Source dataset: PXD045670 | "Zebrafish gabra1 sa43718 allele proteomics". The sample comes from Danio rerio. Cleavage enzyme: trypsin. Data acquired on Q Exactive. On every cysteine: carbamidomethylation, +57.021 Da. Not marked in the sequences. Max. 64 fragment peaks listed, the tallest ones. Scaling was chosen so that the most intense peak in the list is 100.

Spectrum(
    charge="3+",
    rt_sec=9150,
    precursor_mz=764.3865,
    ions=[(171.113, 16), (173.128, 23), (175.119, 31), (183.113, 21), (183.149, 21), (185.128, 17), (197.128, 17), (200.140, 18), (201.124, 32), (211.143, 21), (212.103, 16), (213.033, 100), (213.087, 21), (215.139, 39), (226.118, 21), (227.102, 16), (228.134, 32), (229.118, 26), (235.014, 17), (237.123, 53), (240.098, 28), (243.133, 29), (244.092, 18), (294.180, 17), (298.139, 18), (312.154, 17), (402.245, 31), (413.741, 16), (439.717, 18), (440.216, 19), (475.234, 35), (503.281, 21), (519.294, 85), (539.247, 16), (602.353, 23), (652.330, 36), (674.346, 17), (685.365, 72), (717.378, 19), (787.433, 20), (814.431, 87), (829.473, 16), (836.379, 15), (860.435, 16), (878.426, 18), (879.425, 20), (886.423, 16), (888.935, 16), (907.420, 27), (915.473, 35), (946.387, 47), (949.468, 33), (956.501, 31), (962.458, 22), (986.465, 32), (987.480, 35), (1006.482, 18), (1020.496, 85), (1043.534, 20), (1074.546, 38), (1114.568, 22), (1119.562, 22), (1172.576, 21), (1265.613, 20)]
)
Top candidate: IPPETNPEAAVEQTPDVNLEK (99%)
Molecular formula: C99H159N25O37
Calculated mass: 2290.1329 Da
Explained intensity: 29%
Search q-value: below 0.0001
Protein: Complement factor I (cfi, A0AC58IMY0)
Position in protein: 37-57
Protein's organism: Danio rerio
Measured neutral mass: 2290.138 Da
Order not shown by the fragments: I1-P2, P3-N6, P7-E8, N18-K21
Fragment ions: 814.431 = y7; 1020.496 = b10; 652.330 = b6; 915.473 = y8; 949.468 = b9; 602.353 = y5; 1119.562 = b11; 1172.576 = y10; 503.281 = y4; 183.149 = a2; 211.143 = b2; 1043.534 = y9; 879.425 = b8 isotope; 717.378 = y6; 878.426 = b8; 298.139 = internal PEA; 312.154 = internal PDV; 539.247 = internal PPETN